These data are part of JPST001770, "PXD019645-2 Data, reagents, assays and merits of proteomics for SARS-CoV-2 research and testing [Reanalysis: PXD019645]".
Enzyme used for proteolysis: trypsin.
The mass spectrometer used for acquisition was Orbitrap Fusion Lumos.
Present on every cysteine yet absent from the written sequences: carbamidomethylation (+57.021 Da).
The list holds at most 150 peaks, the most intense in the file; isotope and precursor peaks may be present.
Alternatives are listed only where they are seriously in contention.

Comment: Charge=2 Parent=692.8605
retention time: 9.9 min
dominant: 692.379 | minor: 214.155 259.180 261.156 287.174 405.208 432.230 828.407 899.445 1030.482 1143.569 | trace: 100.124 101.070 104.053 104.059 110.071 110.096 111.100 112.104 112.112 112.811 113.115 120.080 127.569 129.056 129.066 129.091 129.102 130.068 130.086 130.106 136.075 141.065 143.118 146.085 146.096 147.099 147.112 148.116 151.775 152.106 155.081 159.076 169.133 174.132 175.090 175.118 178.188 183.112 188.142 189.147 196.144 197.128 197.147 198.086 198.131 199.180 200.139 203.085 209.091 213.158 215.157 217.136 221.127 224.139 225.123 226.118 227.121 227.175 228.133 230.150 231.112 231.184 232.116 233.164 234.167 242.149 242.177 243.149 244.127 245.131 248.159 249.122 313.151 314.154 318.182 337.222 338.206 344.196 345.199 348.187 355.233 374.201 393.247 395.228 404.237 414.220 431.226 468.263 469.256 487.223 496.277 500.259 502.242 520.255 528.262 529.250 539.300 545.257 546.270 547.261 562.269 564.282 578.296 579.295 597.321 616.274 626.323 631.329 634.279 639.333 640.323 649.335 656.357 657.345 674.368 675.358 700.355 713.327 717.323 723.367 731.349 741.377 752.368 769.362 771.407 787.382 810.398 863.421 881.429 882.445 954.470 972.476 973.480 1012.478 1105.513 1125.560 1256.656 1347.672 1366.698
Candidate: QILMASGSTTFTK
Probability correct: 0.99
Modified residues: none
Molecular formula: C60H101N15O20S
Calculated monoisotopic mass: 1383.7068 Da
Mass error: -0.3 ppm
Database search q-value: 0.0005
Measured neutral mass: 1383.706 Da
Order not shown by the fragments: G7-S8
Explained peaks:
147.112  y1
248.159  y2
395.228  y3
496.277  y4
597.321  y5
741.377  y7
828.407  y8
899.445  y9
1030.482  y10
1143.569  y11
1256.656  y12
242.149  b2
355.233  b3
129.102  y1-H2O
130.086  y1-NH3
230.150  y2-H2O
723.367  y7-H2O
810.398  y8-H2O
881.429  y9-H2O
1012.478  y10-H2O
1125.560  y11-H2O
224.139  b2-H2O
225.123  b2-NH3
337.222  b3-H2O
338.206  b3-NH3
468.263  b4-H2O
539.300  b5-H2O
972.476  b10-H2O
101.070  a1
214.155  a2
104.053  Imm-M
120.080  Imm-F
130.106  y1-H2O 13C
148.116  y1 13C
215.157  a2 13C
973.480  b10-H2O 13C